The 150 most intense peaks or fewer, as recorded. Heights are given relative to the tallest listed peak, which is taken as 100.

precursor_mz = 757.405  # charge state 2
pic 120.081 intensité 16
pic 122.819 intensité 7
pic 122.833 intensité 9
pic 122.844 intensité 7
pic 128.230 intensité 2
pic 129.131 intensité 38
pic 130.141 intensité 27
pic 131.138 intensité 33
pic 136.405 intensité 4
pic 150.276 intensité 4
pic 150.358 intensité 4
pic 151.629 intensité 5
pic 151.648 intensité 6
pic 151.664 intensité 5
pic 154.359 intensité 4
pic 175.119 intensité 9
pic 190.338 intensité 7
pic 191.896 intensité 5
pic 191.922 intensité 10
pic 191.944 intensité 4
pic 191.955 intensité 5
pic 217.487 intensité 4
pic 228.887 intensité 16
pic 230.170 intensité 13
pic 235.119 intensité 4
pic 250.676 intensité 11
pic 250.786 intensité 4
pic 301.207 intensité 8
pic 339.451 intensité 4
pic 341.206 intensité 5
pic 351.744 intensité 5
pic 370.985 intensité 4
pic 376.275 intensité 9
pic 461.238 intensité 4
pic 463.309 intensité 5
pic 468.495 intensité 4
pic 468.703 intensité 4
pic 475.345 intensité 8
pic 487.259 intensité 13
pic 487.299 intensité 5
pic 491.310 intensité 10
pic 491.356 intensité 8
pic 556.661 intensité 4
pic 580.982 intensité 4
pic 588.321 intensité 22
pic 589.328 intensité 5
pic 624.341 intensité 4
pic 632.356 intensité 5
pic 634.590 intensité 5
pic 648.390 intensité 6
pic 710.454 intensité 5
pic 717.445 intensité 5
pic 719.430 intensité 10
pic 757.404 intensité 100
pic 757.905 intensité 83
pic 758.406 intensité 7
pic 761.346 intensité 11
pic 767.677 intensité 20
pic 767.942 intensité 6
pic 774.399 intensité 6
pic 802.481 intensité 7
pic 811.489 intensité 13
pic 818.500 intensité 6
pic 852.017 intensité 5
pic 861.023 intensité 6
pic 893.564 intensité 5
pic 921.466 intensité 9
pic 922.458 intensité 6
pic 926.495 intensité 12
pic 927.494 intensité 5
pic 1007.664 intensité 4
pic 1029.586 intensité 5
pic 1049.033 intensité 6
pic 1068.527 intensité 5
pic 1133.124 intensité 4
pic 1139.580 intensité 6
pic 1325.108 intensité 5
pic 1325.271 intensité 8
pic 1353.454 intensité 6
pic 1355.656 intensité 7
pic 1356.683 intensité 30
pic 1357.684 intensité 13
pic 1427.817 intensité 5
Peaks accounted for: 175.119 = y1 +R | 926.495 = y7 | 301.207 = b1 +[TMT6plex]-A | 588.321 = b4 +ATD | 774.399 = b5 +W | 921.466 = b6 +F | 1068.527 = b7 +F | 1139.580 = b8 +A | 757.404 = precursor++ | 120.081 = imm. F | 230.170 = cleaved tag | 129.131 = reporter ion | 130.141 = reporter ion | 131.138 = reporter ion | 589.328 = b4 isotope | 757.905 = precursor++ isotope | 758.406 = precursor++ 2nd isotope | 927.494 = y7 isotope
Sequence: [TMT6plex]-AATDWFFALSR 0.99
Modified residues: a TMT 6/10/11-plex tag on the N-terminus
Elemental formula: C69[13C]4H105N16[15N]O18
Theoretical neutral mass: 1512.7928 Da
Explained intensity: 48%
Backbone bonds with an ion: 7 of 10
Stretches of unproven order: A2-D4, L9-S10

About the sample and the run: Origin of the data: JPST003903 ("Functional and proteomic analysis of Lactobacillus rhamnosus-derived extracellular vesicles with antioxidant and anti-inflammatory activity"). The material is from Lacticaseibacillus rhamnosus. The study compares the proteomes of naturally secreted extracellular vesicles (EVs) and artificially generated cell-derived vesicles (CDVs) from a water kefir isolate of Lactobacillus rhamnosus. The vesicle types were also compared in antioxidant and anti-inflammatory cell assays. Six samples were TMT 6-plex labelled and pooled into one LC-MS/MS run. Vesicles lysed in 8 M urea, reduced with DTT, alkylated with iodoacetamide, trypsin digested, C18 desalted, TMT 6-plex labelled and pooled; nano-LC on PepMap C18 50 cm, 180 min gradient, Orbitrap Exploris 480. Recorded for this sample: strain: BS-Pro-8 (KCTC 15876BP); material: bacterial vesicles (extracellular vesicles and cell-derived vesicles, pooled); method: TMT 6-plex, nano-LC C18, Orbitrap Exploris 480; tmt channels: extracellular vesicles and cell-derived vesicles. The sample was digested using trypsin. Ion dissociation was performed by HCD.